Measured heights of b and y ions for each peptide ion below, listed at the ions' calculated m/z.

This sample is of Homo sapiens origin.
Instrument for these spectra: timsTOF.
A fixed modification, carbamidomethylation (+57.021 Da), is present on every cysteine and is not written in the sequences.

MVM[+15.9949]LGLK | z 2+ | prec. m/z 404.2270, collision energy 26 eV
Mz 317.218 relInt 756 ann y3
Mz 378.152 relInt 938 ann b3
Mz 430.302 relInt 712 ann y4
Mz 577.338 relInt 513 ann y5
Mz 676.406 relInt 999 ann y6

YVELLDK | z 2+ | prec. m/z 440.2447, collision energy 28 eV
Mz 262.140 relInt 649 ann y2
Mz 263.139 relInt 289 ann b2
Mz 375.224 relInt 232 ann y3
Mz 392.182 relInt 128 ann b3
Mz 488.308 relInt 859 ann y4
Mz 505.266 relInt 350 ann b4
Mz 617.350 relInt 999 ann y5
Mz 618.350 relInt 195 ann b5
Mz 716.419 relInt 683 ann y6
Mz 733.377 relInt 128 ann b6

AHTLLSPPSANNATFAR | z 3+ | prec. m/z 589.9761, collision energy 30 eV
Mz 209.103 relInt 300 ann b2
Mz 246.156 relInt 496 ann y2
Mz 310.151 relInt 209 ann b3
Mz 312.179 relInt 343 ann b6²⁺
Mz 360.706 relInt 242 ann b7²⁺
Mz 393.224 relInt 145 ann y3
Mz 409.232 relInt 147 ann b8²⁺
Mz 423.235 relInt 272 ann b4
Mz 476.236 relInt 125 ann y9²⁺
Mz 488.267 relInt 134 ann b10²⁺
Mz 494.272 relInt 570 ann y4
Mz 524.762 relInt 252 ann y10²⁺
Mz 536.319 relInt 140 ann b5
Mz 545.288 relInt 311 ann b11²⁺
Mz 565.309 relInt 343 ann y5
Mz 573.289 relInt 999 ann y11²⁺
Mz 602.309 relInt 261 ann b12²⁺
Mz 616.805 relInt 227 ann y12²⁺
Mz 623.351 relInt 870 ann b6
Mz 637.828 relInt 168 ann b13²⁺
Mz 679.352 relInt 285 ann y6
Mz 720.404 relInt 145 ann b7
Mz 793.395 relInt 263 ann y7
Mz 864.432 relInt 235 ann y8
Mz 904.489 relInt 179 ann b9
Mz 951.464 relInt 132 ann y9
Mz 975.526 relInt 177 ann b10
Mz 1048.517 relInt 190 ann y10
Mz 1089.569 relInt 186 ann b11
Mz 1145.570 relInt 80 ann y11

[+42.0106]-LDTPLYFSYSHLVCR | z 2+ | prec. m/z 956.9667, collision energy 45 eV
Mz 271.129 relInt 358 ann b2
Mz 335.150 relInt 250 ann y2
Mz 372.177 relInt 283 ann b3
Mz 434.218 relInt 266 ann y3
Mz 547.302 relInt 208 ann y4
Mz 582.313 relInt 287 ann b5
Mz 684.361 relInt 208 ann y5
Mz 745.377 relInt 270 ann b6
Mz 771.393 relInt 999 ann y6
Mz 892.445 relInt 283 ann b7
Mz 934.456 relInt 241 ann y7
Mz 979.477 relInt 237 ann b8
Mz 1021.488 relInt 175 ann y8
Mz 1168.557 relInt 475 ann y9
Mz 1331.620 relInt 375 ann y10
Mz 1541.757 relInt 225 ann y12
Mz 1642.805 relInt 166 ann y13

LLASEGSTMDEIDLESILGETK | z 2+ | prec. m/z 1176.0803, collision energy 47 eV
Mz 248.160 relInt 374 ann y2
Mz 377.203 relInt 218 ann y3
Mz 434.225 relInt 535 ann y4
Mz 514.287 relInt 469 ann b5
Mz 547.309 relInt 999 ann y5
Mz 658.341 relInt 554 ann b7
Mz 747.425 relInt 417 ann y7
Mz 759.388 relInt 265 ann b8
Mz 876.467 relInt 294 ann y8
Mz 890.429 relInt 275 ann b9
Mz 1005.456 relInt 412 ann b10
Mz 1104.578 relInt 525 ann y10
Mz 1134.498 relInt 289 ann b11
Mz 1217.662 relInt 185 ann y11
Mz 1247.582 relInt 208 ann b12
Mz 1461.732 relInt 213 ann y13
Mz 1604.736 relInt 237 ann b15

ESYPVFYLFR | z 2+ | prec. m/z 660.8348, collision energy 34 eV
Mz 217.082 relInt 22 ann b2
Mz 322.187 relInt 28 ann y2
Mz 380.145 relInt 27 ann b3
Mz 435.271 relInt 118 ann y3
Mz 477.198 relInt 28 ann b4
Mz 576.266 relInt 19 ann b5
Mz 598.335 relInt 205 ann y4
Mz 723.335 relInt 23 ann b6
Mz 745.403 relInt 652 ann y5
Mz 844.472 relInt 199 ann y6
Mz 886.398 relInt 19 ann b7
Mz 941.524 relInt 999 ann y7
Mz 999.482 relInt 15 ann b8
Mz 1104.588 relInt 90 ann y8
Mz 1191.620 relInt 11 ann y9

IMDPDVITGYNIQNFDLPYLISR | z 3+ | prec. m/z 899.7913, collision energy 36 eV
Mz 245.132 relInt 533 ann b2
Mz 262.151 relInt 335 ann y2
Mz 360.159 relInt 514 ann b3
Mz 374.721 relInt 372 ann y6²⁺
Mz 375.235 relInt 306 ann y3
Mz 488.319 relInt 999 ann y4
Mz 562.311 relInt 438 ann y9²⁺
Mz 572.238 relInt 349 ann b5
Mz 619.332 relInt 707 ann y10²⁺
Mz 651.382 relInt 226 ann y5
Mz 671.307 relInt 509 ann b6
Mz 683.362 relInt 712 ann y11²⁺
Mz 739.904 relInt 613 ann y12²⁺
Mz 748.435 relInt 759 ann y6
Mz 784.391 relInt 476 ann b7
Mz 796.925 relInt 179 ann y13²⁺
Mz 861.519 relInt 226 ann y7
Mz 878.457 relInt 330 ann y14²⁺
Mz 885.439 relInt 212 ann b8
Mz 942.460 relInt 254 ann b9
Mz 957.491 relInt 561 ann y16²⁺
Mz 976.546 relInt 900 ann y8
Mz 1014.033 relInt 273 ann y17²⁺
Mz 1063.568 relInt 212 ann y18²⁺
Mz 1105.523 relInt 627 ann b10
Mz 1123.615 relInt 481 ann y9
Mz 1169.608 relInt 462 ann y20²⁺
Mz 1219.566 relInt 325 ann b11
Mz 1227.121 relInt 542 ann y21²⁺
Mz 1237.658 relInt 151 ann y10
Mz 1292.641 relInt 306 ann y22²⁺
Mz 1332.650 relInt 254 ann b12
Mz 1365.716 relInt 137 ann y11
Mz 1460.709 relInt 424 ann b13
Mz 1574.752 relInt 203 ann b14

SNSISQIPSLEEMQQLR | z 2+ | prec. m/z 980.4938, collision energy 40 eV
Mz 289.114 relInt 167 ann b3
Mz 402.198 relInt 131 ann b4
Mz 489.230 relInt 160 ann b5
Mz 617.289 relInt 183 ann b6
Mz 675.361 relInt 240 ann y5
Mz 730.373 relInt 999 ann b7
Mz 804.403 relInt 173 ann y6
Mz 827.426 relInt 160 ann b8
Mz 933.446 relInt 180 ann y7
Mz 1027.542 relInt 173 ann b10
Mz 1156.584 relInt 116 ann b11
Mz 1230.615 relInt 626 ann y10
Mz 1285.627 relInt 157 ann b12
Mz 1343.699 relInt 144 ann y11
Mz 1558.789 relInt 216 ann y13
Mz 1672.785 relInt 152 ann b15

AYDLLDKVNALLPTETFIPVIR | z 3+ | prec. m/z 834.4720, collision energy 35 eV
Mz 288.203 relInt 216 ann y2
Mz 350.135 relInt 88 ann b3
Mz 484.324 relInt 306 ann y4
Mz 516.772 relInt 182 ann b9²⁺
Mz 552.290 relInt 227 ann b10²⁺
Mz 576.303 relInt 158 ann b5
Mz 586.837 relInt 999 ann y10²⁺
Mz 597.408 relInt 261 ann y5
Mz 608.832 relInt 185 ann b11²⁺
Mz 643.379 relInt 329 ann y11²⁺
Mz 691.330 relInt 182 ann b6
Mz 744.477 relInt 416 ann y6
Mz 764.424 relInt 70 ann b14²⁺
Mz 819.425 relInt 99 ann b7
Mz 845.524 relInt 268 ann y7
Mz 918.493 relInt 135 ann b8
Mz 953.004 relInt 198 ann b17²⁺
Mz 974.567 relInt 112 ann y8
Mz 1032.536 relInt 70 ann b9
Mz 1075.615 relInt 77 ann y9
Mz 1076.641 relInt 263 ann y19²⁺
Mz 1103.573 relInt 95 ann b10
Mz 1134.154 relInt 200 ann y20²⁺
Mz 1172.667 relInt 410 ann y10
Mz 1216.657 relInt 158 ann b11
Mz 1329.741 relInt 508 ann b12

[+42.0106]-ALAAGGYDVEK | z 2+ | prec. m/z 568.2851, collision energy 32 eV
Mz 276.155 relInt 340 ann y2
Mz 298.176 relInt 772 ann b3
Mz 369.213 relInt 230 ann b4
Mz 375.224 relInt 999 ann y3
Mz 490.251 relInt 255 ann y4
Mz 646.320 relInt 195 ann b7
Mz 653.314 relInt 243 ann y5
Mz 710.336 relInt 441 ann y6
Mz 767.357 relInt 920 ann y7
Mz 838.394 relInt 309 ann y8
Mz 909.431 relInt 639 ann y9
Mz 1022.515 relInt 186 ann y10

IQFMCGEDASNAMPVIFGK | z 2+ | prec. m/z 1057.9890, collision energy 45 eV
Mz 204.134 relInt 362 ann y2
Mz 242.150 relInt 371 ann b2
Mz 351.203 relInt 412 ann y3
Mz 389.218 relInt 362 ann b3
Mz 464.287 relInt 321 ann y4
Mz 520.259 relInt 518 ann b4
Mz 563.355 relInt 247 ann y5
Mz 660.408 relInt 999 ann y6
Mz 680.289 relInt 275 ann b5
Mz 737.311 relInt 289 ann b6
Mz 791.448 relInt 339 ann y7
Mz 862.486 relInt 541 ann y8
Mz 866.354 relInt 257 ann b7
Mz 976.528 relInt 394 ann y9
Mz 981.380 relInt 215 ann b8
Mz 1052.418 relInt 353 ann b9
Mz 1063.560 relInt 220 ann y10
Mz 1134.598 relInt 192 ann y11
Mz 1139.450 relInt 215 ann b10
Mz 1249.625 relInt 206 ann y12
Mz 1253.493 relInt 220 ann b11
Mz 1324.530 relInt 188 ann b12
Mz 1435.689 relInt 344 ann y14
Mz 1455.570 relInt 151 ann b13
Mz 1595.719 relInt 220 ann y15

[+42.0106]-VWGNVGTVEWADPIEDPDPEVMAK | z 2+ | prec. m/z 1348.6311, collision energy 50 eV
Mz 349.190 relInt 549 ann y3
Mz 448.259 relInt 336 ann y4
Mz 499.230 relInt 941 ann b4
Mz 598.298 relInt 720 ann b5
Mz 655.320 relInt 631 ann b6
Mz 674.354 relInt 770 ann y6
Mz 756.367 relInt 598 ann b7
Mz 855.436 relInt 999 ann b8
Mz 886.434 relInt 581 ann y8
Mz 984.479 relInt 287 ann b9
Mz 1001.461 relInt 860 ann y9
Mz 1130.503 relInt 360 ann y10
Mz 1170.558 relInt 491 ann b10
Mz 1241.595 relInt 516 ann b11
Mz 1243.588 relInt 565 ann y11
Mz 1340.640 relInt 557 ann y12
Mz 1455.667 relInt 172 ann y13
Mz 1695.801 relInt 901 ann b15

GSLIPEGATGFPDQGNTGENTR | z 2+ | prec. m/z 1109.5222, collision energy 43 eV
Mz 258.145 relInt 937 ann b3
Mz 371.229 relInt 999 ann b4
Mz 597.324 relInt 958 ann b6
Mz 677.321 relInt 958 ann y6
Mz 725.383 relInt 801 ann b8
Mz 848.386 relInt 728 ann y8
Mz 1030.520 relInt 343 ann b11
Mz 1091.471 relInt 718 ann y10
Mz 1188.524 relInt 375 ann y11
Mz 1242.600 relInt 759 ann b13
Mz 1335.592 relInt 406 ann y12
Mz 1392.614 relInt 603 ann y13
Mz 1621.720 relInt 874 ann y16